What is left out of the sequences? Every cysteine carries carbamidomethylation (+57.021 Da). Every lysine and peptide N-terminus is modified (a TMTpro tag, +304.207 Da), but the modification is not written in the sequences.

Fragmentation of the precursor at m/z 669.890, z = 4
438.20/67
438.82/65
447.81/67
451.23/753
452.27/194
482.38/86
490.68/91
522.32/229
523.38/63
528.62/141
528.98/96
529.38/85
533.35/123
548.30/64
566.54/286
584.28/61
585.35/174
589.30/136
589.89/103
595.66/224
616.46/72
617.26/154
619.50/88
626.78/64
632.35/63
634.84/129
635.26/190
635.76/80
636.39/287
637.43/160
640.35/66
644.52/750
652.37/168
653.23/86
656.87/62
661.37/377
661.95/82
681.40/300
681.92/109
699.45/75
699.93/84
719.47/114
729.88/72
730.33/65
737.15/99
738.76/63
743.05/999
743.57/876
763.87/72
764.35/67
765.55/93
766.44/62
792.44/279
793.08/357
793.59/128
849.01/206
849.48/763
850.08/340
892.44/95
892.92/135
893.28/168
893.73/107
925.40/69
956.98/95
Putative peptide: KIFASIEEGISQENAK, 99%
Modifications: only the fixed ones; Elemental formula: C101[13C]21H201N23[15N]6O36; Matched intensity: 27%; Bonds covered: 10 of 15; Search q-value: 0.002
Ions assigned: [(849.48, "b10^2+"), (451.23, "y1"), (636.39, "y3"), (792.44, "b9^2+"), (522.32, "y2"), (452.27, "y1 isotope"), (893.28, "y5"), (634.84, "b6^2+"), (892.44, "b11^2+"), (765.55, "y4"), (699.45, "b7^2+"), (763.87, "b8^2+"), (640.35, "y9^2+"), (523.38, "y2 isotope")]

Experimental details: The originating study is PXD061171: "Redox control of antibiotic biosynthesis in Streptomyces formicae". The sample comes from Streptomyces formicae. Recorded for this sample: material: whole-cell biomass; medium: SFM agar; time: 5 days growth. Proteins were digested with trypsin. Instrument used: Orbitrap Eclipse. Fragmentation used: CID. Fragment m/z values are accurate only to about 0.5.